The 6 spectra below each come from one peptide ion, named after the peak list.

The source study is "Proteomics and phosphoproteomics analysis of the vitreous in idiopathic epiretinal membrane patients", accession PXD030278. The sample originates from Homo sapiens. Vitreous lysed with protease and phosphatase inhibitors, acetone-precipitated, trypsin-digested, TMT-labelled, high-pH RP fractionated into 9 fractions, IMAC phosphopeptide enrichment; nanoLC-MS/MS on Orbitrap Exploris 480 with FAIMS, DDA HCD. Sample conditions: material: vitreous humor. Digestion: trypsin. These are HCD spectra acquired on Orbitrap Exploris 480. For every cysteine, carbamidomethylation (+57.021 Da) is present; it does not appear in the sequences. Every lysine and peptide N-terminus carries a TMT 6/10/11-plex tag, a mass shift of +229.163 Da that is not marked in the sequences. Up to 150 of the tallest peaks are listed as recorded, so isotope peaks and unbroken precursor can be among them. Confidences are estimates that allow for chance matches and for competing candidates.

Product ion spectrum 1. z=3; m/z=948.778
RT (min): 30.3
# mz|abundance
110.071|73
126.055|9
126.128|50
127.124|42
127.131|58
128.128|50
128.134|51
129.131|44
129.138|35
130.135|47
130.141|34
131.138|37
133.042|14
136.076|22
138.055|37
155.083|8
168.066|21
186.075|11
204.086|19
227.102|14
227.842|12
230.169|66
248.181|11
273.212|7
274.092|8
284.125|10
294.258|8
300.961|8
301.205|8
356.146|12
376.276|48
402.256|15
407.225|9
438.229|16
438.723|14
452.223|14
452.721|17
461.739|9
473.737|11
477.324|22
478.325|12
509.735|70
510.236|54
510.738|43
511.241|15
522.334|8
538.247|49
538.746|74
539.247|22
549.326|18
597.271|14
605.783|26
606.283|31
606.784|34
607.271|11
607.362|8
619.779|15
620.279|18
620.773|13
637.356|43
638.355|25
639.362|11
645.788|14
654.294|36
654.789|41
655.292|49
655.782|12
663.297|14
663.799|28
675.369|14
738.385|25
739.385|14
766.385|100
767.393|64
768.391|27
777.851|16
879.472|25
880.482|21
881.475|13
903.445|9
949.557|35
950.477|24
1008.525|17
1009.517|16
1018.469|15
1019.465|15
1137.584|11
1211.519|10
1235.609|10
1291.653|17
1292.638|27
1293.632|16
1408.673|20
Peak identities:
- 376.276: y1 +K
- 477.324: y2 +T
- 637.356: y3 +C
- 879.472: y5 +IE
- 1008.525: y6 +E
- 1137.584: y7 +E
- 1291.653: y9 +GP
- 301.205: b1 +A
- 402.256: b2 +T
- 549.326: b3 +F
- 766.385: b5 +GC
- 903.445: b6 +H
- 452.223: b6(2+)
- 1018.469: b7 +D
- 509.735: b7(2+)
- 538.247: b8(2+) +G
- 619.779: b9(2+) +Y
- 663.297: b10(2+) +S
- 654.294: b10-H2O(2+)
- 273.212: a1
- 738.385: a5
- 155.083: int. GP
- 227.102: int. PE
- 284.125: int. GPE
- 356.146: int. PEE
- 110.071: imm H
- 133.042: imm C(cam)
- 136.076: imm Y
- 230.169: whole tag
- 126.128: reporter ion
- 127.124: reporter ion
- 127.131: reporter ion
- 128.128: reporter ion
- 128.134: reporter ion
- 129.131: reporter ion
- 129.138: reporter ion
- 130.135: reporter ion
- 130.141: reporter ion
- 131.138: reporter ion
- 478.325: y2 isotope
- 510.236: b7(2+) isotope
- 510.738: b7(2+) 2nd isotope
- 511.241: b7(2+) 3rd isotope
- 620.279: b9(2+) isotope
- 638.355: y3 isotope
- 639.362: y3 2nd isotope
- 739.385: a5 isotope
- 767.393: b5 isotope
- 768.391: b5 2nd isotope
- 880.482: y5 isotope
- 1019.465: b7 isotope
Top hit: ATFGCHDGYSLDGPEEIECTK, probability 0.99
PTMs: only the fixed ones

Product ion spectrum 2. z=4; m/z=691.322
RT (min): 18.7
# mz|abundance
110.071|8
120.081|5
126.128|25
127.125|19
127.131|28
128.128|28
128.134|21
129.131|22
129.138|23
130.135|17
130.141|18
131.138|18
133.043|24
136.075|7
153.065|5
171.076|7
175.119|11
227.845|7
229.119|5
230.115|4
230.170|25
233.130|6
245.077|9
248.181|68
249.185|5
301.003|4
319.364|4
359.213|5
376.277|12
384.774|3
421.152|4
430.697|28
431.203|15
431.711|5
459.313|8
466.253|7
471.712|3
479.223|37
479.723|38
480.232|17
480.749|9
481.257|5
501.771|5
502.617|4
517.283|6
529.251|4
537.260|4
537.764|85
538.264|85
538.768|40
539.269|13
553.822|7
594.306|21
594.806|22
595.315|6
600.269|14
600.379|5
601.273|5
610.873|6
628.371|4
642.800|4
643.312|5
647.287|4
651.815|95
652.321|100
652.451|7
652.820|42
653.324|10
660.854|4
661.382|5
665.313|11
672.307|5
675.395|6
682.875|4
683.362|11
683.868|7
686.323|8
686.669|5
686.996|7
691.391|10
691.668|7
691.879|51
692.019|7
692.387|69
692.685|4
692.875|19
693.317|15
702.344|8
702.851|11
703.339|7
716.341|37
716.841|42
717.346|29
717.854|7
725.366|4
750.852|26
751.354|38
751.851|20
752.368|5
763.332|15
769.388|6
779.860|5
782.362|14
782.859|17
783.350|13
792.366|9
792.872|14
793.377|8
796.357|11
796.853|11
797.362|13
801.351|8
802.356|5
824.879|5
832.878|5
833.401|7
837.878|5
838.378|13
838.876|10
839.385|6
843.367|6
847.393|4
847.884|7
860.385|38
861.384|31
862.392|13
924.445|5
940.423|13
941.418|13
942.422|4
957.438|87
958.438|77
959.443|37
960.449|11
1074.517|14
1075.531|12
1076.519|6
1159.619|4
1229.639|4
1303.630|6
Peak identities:
- 175.119: y1 +R
- 600.269: y4 +CHQ
- 763.332: y5 +Y
- 860.385: y6 +P
- 430.697: y6(2+)
- 957.438: y7 +P
- 479.223: y7(2+)
- 1074.517: b7
- 537.764: b7(2+)
- 594.306: b8(2+) +I
- 651.815: b9(2+) +D
- 716.341: b10(2+) +E
- 796.357: b11(2+) +C
- 683.362: b4-NH3
- 529.251: b7-NH3(2+)
- 643.312: b9-NH3(2+)
- 837.878: b12-H2O(2+)
- 229.119: int. DI
- 245.077: int. DE
- 421.152: int. PYC
- 110.071: imm H
- 133.043: imm C(cam)
- 136.075: imm Y
- 230.170: whole tag
- 126.128: reporter ion
- 127.125: reporter ion
- 127.131: reporter ion
- 128.128: reporter ion
- 128.134: reporter ion
- 129.131: reporter ion
- 129.138: reporter ion
- 130.135: reporter ion
- 130.141: reporter ion
- 131.138: reporter ion
- 431.203: y6(2+) isotope
- 479.723: y7(2+) isotope
- 538.264: b7(2+) isotope
- 538.768: b7(2+) 2nd isotope
- 539.269: b7(2+) 3rd isotope
- 594.806: b8(2+) isotope
- 601.273: y4 isotope
- 652.321: b9(2+) isotope
- 652.820: b9(2+) 2nd isotope
- 653.324: b9(2+) 3rd isotope
- 716.841: b10(2+) isotope
- 717.346: b10(2+) 2nd isotope
- 717.854: b10(2+) 3rd isotope
- 796.853: b11(2+) isotope
- 861.384: y6 isotope
- 862.392: y6 2nd isotope
- 958.438: y7 isotope
- 959.443: y7 2nd isotope
- 960.449: y7 3rd isotope
Top hit: RGEQCVDIDECTIPPYCHQR, probability 0.99
PTMs: only the fixed ones

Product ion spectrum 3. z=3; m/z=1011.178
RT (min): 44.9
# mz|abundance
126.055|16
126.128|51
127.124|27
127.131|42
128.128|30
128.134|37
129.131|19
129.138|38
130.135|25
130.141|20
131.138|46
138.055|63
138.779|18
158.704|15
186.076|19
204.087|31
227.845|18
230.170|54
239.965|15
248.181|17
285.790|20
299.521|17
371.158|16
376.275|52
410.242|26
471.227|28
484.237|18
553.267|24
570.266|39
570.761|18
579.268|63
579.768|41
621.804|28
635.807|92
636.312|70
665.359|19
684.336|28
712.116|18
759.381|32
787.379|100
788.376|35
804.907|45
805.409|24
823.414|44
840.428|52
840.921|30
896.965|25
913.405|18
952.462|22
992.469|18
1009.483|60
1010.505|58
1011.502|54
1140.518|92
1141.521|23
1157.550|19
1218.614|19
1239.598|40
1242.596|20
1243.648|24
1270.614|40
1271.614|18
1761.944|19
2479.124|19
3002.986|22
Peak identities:
- 376.275: y1 +K
- 665.359: y3 +CE
- 823.414: y5 +GT
- 952.462: y6 +E
- 1009.483: y7 +G
- 1140.518: y8 +M
- 1239.598: y9 +V
- 553.267: b2 +CY
- 787.379: b4 +PH
- 471.227: b6(2+) +PG
- 579.268: b8(2+) +SE
- 1270.614: b9 +L
- 635.807: b9(2+)
- 684.336: b10(2+) +P
- 804.907: b12(2+) +LQ
- 840.428: b13(2+) +A
- 896.965: b14(2+) +L
- 992.469: y7-NH3
- 570.266: b8-H2O(2+)
- 759.381: a4
- 371.158: int. PGSE
- 410.242: int. PLQA
- 484.237: int. PGSEL
- 230.170: whole tag
- 126.128: reporter ion
- 127.124: reporter ion
- 127.131: reporter ion
- 128.128: reporter ion
- 128.134: reporter ion
- 129.131: reporter ion
- 129.138: reporter ion
- 130.135: reporter ion
- 130.141: reporter ion
- 131.138: reporter ion
- 579.768: b8(2+) isotope
- 636.312: b9(2+) isotope
- 788.376: b4 isotope
- 805.409: b12(2+) isotope
- 1141.521: y8 isotope
- 1271.614: b9 isotope
Top hit: CYPHPGSELPLQALVMGEGTCEK, probability 0.99
PTMs: only the fixed ones

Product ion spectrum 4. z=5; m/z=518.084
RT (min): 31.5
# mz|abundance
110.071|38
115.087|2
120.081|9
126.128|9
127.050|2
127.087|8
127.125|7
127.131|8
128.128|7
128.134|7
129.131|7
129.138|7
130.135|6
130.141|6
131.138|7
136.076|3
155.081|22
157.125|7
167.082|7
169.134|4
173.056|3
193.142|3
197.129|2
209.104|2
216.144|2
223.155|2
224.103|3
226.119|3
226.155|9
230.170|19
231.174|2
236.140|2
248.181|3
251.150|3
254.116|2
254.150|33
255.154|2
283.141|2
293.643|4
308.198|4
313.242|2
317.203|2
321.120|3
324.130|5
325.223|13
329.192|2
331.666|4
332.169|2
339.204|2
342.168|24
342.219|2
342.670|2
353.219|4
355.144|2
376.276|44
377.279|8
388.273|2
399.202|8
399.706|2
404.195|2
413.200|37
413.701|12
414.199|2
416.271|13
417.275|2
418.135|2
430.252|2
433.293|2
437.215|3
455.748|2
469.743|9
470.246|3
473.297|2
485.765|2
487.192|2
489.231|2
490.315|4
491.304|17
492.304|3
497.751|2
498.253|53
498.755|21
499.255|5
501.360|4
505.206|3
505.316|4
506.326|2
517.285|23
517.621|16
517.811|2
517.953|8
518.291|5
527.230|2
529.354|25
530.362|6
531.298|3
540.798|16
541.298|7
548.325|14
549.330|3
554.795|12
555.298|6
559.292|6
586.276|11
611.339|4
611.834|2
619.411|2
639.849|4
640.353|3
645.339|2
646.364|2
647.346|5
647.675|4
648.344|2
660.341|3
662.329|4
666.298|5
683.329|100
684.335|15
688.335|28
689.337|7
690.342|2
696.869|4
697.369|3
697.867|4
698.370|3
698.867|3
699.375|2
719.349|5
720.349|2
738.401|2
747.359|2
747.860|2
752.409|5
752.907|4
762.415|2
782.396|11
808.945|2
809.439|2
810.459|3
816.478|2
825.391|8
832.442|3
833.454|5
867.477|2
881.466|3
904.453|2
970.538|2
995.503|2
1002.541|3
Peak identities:
- 376.276: y1 +K
- 491.304: y2 +D
- 548.325: y3 +G
- 762.415: y5 +DV
- 833.454: y6 +A
- 485.765: y7(2+) +H
- 531.298: y13(3+)
- 430.252: b2 +AE
- 559.292: b3 +E
- 688.335: b4 +E
- 825.391: b5 +H
- 413.200: b5(2+)
- 469.743: b6(2+) +L
- 995.503: b7 +G
- 498.253: b7(2+)
- 554.795: b8(2+) +I
- 611.339: b9(2+) +L
- 639.849: b10(2+) +G
- 752.409: b12(2+) +PQ
- 808.945: b13(2+) +L
- 647.346: b16(3+) +HAD
- 473.297: y2-H2O
- 404.195: b5-H2O(2+)
- 660.341: a4
- 283.141: int. GPQ
- 324.130: int. HAD
- 339.204: int. PQL
- 437.215: int. EHLG
- 662.329: int. PQLHAD
- 110.071: imm H
- 230.170: whole tag
- 126.128: reporter ion
- 127.125: reporter ion
- 127.131: reporter ion
- 128.128: reporter ion
- 128.134: reporter ion
- 129.131: reporter ion
- 129.138: reporter ion
- 130.135: reporter ion
- 130.141: reporter ion
- 131.138: reporter ion
- 231.174: whole tag isotope
- 377.279: y1 isotope
- 413.701: b5(2+) isotope
- 414.199: b5(2+) 2nd isotope
- 470.246: b6(2+) isotope
- 492.304: y2 isotope
- 498.755: b7(2+) isotope
- 499.255: b7(2+) 2nd isotope
- 549.330: y3 isotope
- 555.298: b8(2+) isotope
- 640.353: b10(2+) isotope
- 647.675: b16(3+) isotope
- 689.337: b4 isotope
- 690.342: b4 2nd isotope
- 752.907: b12(2+) isotope
Top hit: AEEEHLGILGPQLHADVGDK, probability 0.99
PTMs: only the fixed ones

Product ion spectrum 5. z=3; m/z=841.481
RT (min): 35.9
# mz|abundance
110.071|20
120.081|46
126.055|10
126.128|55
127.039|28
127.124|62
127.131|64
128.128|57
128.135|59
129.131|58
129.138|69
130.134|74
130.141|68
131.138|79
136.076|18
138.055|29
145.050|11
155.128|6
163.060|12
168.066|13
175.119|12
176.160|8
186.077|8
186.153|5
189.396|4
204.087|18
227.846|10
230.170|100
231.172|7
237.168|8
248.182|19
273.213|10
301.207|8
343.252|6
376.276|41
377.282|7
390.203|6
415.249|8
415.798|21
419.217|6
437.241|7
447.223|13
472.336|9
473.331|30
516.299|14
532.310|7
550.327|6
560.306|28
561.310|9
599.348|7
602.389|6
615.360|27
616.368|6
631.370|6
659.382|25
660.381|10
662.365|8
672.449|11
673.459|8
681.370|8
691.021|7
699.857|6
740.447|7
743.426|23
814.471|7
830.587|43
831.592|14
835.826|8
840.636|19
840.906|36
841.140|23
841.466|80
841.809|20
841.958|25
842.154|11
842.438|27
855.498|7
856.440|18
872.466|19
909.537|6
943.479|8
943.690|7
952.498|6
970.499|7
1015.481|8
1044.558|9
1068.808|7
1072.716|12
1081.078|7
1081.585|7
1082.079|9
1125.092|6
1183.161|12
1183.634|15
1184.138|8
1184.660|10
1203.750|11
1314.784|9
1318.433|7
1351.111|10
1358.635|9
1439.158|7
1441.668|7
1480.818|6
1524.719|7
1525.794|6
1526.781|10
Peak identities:
- 376.276: y1 +K
- 830.587: y3 +PK
- 415.798: y3(2+)
- 472.336: y4(2+) +L
- 1072.716: y5 +E
- 1203.750: y6 +M
- 602.389: y6(2+)
- 301.207: b1 +A
- 415.249: b2 +N
- 516.299: b3 +T
- 615.360: b4 +V
- 743.426: b5 +Q
- 872.466: b6 +E
- 1044.558: b8 +AT
- 1314.784: y7-NH3
- 273.213: a1
- 120.081: imm F
- 230.170: whole tag
- 126.128: reporter ion
- 127.124: reporter ion
- 127.131: reporter ion
- 128.128: reporter ion
- 128.135: reporter ion
- 129.131: reporter ion
- 129.138: reporter ion
- 130.134: reporter ion
- 130.141: reporter ion
- 131.138: reporter ion
- 231.172: whole tag isotope
- 377.282: y1 isotope
- 616.368: b4 isotope
- 831.592: y3 isotope
Top hit: ANTVQEATFQMELPKK, probability 0.99
PTMs: only the fixed ones

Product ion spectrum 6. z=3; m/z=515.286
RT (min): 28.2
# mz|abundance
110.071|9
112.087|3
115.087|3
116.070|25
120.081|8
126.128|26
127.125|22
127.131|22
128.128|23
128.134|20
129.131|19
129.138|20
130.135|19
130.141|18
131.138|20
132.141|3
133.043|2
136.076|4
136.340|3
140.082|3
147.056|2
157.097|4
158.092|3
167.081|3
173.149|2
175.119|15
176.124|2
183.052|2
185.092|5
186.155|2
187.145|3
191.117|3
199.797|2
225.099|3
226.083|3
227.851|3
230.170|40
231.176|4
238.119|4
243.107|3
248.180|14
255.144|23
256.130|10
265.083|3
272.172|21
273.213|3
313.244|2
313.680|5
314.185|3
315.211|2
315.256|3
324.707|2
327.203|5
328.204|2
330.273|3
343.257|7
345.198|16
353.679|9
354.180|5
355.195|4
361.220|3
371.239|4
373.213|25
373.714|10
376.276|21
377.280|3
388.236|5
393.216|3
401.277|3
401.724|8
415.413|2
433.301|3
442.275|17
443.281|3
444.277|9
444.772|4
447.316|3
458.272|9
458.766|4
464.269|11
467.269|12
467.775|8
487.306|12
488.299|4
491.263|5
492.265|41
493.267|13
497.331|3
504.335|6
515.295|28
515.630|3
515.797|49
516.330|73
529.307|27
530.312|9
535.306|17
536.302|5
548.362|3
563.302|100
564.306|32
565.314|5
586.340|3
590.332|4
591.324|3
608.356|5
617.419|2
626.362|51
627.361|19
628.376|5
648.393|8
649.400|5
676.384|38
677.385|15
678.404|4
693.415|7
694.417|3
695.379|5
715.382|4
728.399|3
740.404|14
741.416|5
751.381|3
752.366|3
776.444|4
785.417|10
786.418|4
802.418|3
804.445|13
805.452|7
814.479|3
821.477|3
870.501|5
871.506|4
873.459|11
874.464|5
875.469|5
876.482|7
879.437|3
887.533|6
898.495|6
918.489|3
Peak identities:
- 175.119: y1 +R
- 272.172: y2 +P
- 371.239: y3 +V
- 442.275: y4 +A
- 529.307: y5 +S
- 626.362: y6 +P
- 313.680: y6(2+)
- 740.404: y7 +N
- 345.198: b1 +D
- 492.265: b2 +F
- 563.302: b3 +A
- 676.384: b4 +L
- 804.445: b5 +Q
- 918.489: b6 +N
- 158.092: y1-NH3
- 255.144: y2-NH3
- 608.356: y6-H2O
- 591.324: y11-H2O(2+)
- 464.269: a2
- 535.306: a3
- 648.393: a4
- 776.444: a5
- 157.097: int. PS-CO
- 167.081: int. PS-H2O
- 185.092: int. PS
- 238.119: int. PSA-H2O
- 243.107: int. QN
- 256.130: int. PSA
- 355.195: int. PSAV
- 112.087: imm R-NH3
- 120.081: imm F
- 230.170: whole tag
- 126.128: reporter ion
- 127.125: reporter ion
- 127.131: reporter ion
- 128.128: reporter ion
- 128.134: reporter ion
- 129.131: reporter ion
- 129.138: reporter ion
- 130.135: reporter ion
- 130.141: reporter ion
- 131.138: reporter ion
- 132.141: reporter ion isotope
- 176.124: y1 isotope
- 231.176: whole tag isotope
- 314.185: y6(2+) isotope
- 443.281: y4 isotope
- 493.267: b2 isotope
- 530.312: y5 isotope
- 564.306: b3 isotope
- 565.314: b3 2nd isotope
- 627.361: y6 isotope
- 649.400: a4 isotope
- 677.385: b4 isotope
- 805.452: b5 isotope
Top hit: DFALQNPSAVPR, probability 0.99
PTMs: only the fixed ones